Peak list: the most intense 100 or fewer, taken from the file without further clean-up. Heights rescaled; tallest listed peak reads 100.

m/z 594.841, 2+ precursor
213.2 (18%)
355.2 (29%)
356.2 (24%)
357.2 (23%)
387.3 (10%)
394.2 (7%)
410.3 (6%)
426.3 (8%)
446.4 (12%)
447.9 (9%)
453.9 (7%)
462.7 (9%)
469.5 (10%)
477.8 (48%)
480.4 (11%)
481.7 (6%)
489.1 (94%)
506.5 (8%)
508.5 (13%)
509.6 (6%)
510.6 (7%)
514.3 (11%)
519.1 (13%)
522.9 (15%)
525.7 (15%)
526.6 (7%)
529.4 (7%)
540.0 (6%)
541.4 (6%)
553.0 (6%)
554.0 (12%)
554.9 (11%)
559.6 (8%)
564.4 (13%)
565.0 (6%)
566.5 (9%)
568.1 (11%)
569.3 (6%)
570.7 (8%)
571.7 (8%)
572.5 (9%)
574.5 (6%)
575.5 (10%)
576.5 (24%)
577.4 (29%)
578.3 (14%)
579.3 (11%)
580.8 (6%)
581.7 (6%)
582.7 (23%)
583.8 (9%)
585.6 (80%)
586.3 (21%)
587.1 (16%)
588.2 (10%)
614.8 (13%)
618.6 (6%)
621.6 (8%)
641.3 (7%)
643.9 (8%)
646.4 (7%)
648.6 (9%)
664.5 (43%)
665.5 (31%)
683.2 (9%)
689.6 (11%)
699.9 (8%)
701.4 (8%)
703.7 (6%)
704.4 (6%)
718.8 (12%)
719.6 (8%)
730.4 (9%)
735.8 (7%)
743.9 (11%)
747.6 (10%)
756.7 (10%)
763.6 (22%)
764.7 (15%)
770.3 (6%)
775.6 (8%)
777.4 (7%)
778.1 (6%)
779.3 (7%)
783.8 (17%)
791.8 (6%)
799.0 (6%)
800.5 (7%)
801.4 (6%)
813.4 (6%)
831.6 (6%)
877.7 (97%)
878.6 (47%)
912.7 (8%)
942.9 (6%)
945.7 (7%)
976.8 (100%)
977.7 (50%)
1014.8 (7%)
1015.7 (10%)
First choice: VLVNVW[+31.9898]SIAR - 0.80
Labelled peaks: y4 (446.4), y5 (664.5), y6 (763.6), y7 (877.7), y8 (976.8), y8 2+ (489.1), b2 (213.2), b4 (426.3), b5 (525.7), b9 (1014.8), y5-H2O (646.4), b5-NH3 (508.5), parent-H2O 2+ (585.6), b5 13C (526.6), y7 13C (878.6), y8 13C (977.7)

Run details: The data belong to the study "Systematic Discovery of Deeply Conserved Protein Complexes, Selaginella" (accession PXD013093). The analysed material came from Selaginella moellendorffii. The sample: run type: fraction series; material: green tissue; extract: native protein extract, size exclusion chromatography; fraction: SEC fraction 03. Proteins were proteolysed with trypsin. Note that the instrument was Orbitrap Fusion Lumos. MS2 resolution: low (0.5 m/z tolerance).